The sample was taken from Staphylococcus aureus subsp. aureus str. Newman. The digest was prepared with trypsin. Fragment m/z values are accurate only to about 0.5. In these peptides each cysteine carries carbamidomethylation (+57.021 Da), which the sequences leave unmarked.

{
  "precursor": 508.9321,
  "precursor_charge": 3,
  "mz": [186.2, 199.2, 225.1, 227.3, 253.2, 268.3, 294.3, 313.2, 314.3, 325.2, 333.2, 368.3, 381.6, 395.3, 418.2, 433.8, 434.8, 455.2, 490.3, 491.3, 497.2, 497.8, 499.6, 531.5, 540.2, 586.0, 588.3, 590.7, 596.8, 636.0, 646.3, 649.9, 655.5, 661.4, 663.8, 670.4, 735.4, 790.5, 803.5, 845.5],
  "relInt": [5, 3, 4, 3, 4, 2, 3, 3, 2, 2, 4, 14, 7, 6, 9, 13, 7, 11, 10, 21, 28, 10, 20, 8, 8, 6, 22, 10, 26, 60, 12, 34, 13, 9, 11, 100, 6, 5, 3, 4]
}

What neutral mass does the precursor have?
The neutral mass is 1523.774 Da, from (m/z − 1.00728) × 3.

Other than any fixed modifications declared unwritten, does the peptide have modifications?
No reportable modification.

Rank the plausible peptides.
1. GQFTDKIFGLENR | 99%

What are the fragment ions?
b2 = 186.2 | b3 = 333.2 | y6²⁺ = 368.3 | y3 = 418.2 | y12³⁺ = 490.3 | b9²⁺ = 497.8 | y5 = 588.3 | y10²⁺ = 596.8 | y11-H2O²⁺ = 661.4 | y11²⁺ = 670.4 | y6 = 735.4 | b7 = 790.5

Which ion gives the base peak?
For m/z 670.4, the assignment is y11²⁺: the last 11 residues (FTDKIFGLENR), charge 2+.

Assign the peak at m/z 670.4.
The m/z 670.4 peak is y11²⁺, meaning the last 11 residues (FTDKIFGLENR), charge 2+.

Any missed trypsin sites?
After K6; 1 in total.